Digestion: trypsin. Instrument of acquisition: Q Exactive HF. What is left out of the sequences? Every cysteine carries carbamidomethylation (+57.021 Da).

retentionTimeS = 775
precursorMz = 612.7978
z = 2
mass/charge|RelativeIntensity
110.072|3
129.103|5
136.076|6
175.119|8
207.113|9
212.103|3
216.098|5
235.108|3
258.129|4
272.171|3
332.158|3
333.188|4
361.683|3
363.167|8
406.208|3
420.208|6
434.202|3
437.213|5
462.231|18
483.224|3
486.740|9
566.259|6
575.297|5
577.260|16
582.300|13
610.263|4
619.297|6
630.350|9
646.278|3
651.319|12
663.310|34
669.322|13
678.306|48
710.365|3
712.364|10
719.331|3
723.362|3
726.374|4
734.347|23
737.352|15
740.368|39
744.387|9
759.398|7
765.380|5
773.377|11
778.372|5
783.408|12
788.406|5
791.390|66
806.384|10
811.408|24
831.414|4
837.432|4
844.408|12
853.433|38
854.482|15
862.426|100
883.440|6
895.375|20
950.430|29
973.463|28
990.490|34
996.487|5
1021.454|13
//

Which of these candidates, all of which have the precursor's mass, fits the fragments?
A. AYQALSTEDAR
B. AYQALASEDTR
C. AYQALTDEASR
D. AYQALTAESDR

C - AYQALTDEASR. Per candidate, the matched b and y ions number 8 for A, 8 for B, 11 for C and 9 for D.

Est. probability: 99%
Annotated peaks:
136.076	imm(Y)
175.119	y1
207.113	a2
235.108	b2
333.188	y3
363.167	b3
406.208	a4
434.202	b4
462.231	y4
486.740	y9-H2O 2+
577.260	y5
678.306	y6
773.377	y7-H2O
791.390	y7
862.426	y8
973.463	y9-NH3
990.490	y9